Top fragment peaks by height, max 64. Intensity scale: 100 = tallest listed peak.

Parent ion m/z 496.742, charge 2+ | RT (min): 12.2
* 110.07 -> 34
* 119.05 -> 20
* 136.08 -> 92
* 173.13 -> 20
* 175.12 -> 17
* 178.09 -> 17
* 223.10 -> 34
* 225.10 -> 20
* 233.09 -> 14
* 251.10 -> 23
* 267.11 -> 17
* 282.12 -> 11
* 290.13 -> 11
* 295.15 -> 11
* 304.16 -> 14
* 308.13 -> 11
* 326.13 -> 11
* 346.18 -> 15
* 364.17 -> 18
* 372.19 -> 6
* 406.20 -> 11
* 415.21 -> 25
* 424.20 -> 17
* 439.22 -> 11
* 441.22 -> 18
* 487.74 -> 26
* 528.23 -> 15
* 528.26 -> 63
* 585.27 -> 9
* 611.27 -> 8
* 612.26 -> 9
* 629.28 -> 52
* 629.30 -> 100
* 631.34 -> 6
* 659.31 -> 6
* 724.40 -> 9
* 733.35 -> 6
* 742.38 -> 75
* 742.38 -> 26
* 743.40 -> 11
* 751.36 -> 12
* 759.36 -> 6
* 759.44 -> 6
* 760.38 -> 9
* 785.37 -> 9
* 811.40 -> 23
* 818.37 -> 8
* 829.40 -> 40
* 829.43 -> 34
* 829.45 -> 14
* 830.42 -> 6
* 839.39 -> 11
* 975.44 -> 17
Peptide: YSLTSHER (almost certain, 99%)
Modifications: none
Molecular formula: C42H65N13O15
Explained intensity: 46%
Cleavages seen: 6 of 7
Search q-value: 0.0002
Observed mass: 991.469 Da
Peak annotations:
Imm-H 110.07
Imm-Y 136.08
y1 175.12
b2-H2O 233.09
b2 251.10
b3-H2O 346.18
y7^2 415.21
y3-NH3 424.20
y3 441.22
parent-H2O^2 487.74
y4 528.26
y5 629.30
y6 742.38
b7 818.37
y7 829.43

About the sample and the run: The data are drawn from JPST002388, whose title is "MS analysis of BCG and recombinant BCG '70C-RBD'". Sample conditions: organism: Mycobacterium bovis BCG; medium: Sauton medium; extract: SDS-PAGE gel band, in-gel trypsin digest. Protein cleavage by trypsin. The data come from TripleTOF 5600.